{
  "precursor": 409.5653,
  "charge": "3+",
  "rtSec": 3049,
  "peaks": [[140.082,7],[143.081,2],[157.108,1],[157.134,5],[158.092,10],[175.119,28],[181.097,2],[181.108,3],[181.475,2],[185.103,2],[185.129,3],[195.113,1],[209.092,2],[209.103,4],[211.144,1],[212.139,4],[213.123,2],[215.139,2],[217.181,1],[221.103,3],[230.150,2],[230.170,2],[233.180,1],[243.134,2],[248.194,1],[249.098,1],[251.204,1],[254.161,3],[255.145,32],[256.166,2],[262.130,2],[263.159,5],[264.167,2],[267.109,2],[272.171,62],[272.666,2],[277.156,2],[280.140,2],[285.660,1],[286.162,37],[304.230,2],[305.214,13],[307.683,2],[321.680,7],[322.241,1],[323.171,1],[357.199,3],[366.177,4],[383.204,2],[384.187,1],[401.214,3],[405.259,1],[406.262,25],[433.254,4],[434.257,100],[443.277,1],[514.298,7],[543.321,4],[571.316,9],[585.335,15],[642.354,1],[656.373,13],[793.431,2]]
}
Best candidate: [TMTpro]-EHAALEPR 99%
PTMs: a TMTpro tag on the N-terminus; Theoretical neutral mass: 1225.6740 Da; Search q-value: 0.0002; Stretches of unproven order: none
Assigned peaks: 143.08 is int. AA; 157.11 is y1-H2O; 157.13 is int. AL-CO; 158.09 is y1-NH3; 175.12 is y1; 181.11 is int. HA-CO; 185.13 is int. AL; 209.10 is int. HA; 215.14 is int. LE-CO; 243.13 is int. LE; 254.16 is y2-H2O; 255.15 is y2-NH3; 256.17 is int. AAL; 272.17 is y2; 277.16 is b2-H2O 2+; 280.14 is int. HAA; 286.16 is b2 2+; 305.21 is tag ion; 321.68 is b3 2+; 357.20 is b4 2+; 383.20 is y3-H2O; 384.19 is y3-NH3; 401.21 is y3; 406.26 is a1; 434.26 is b1; 514.30 is y4; 543.32 is a2; 571.32 is b2; 585.34 is y5; 642.35 is b3; 656.37 is y6; 793.43 is y7

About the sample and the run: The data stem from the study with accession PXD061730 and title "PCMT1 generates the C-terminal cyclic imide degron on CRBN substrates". The study's record names Homo sapiens and Mus musculus. The sample: run type: fraction series; material: hippocampus; tmt channels: wild type and Crbn knockout mice (4 each); fraction: 10. Digestion: trypsin. The instrument in this experiment was Orbitrap Eclipse; ions were fragmented by HCD.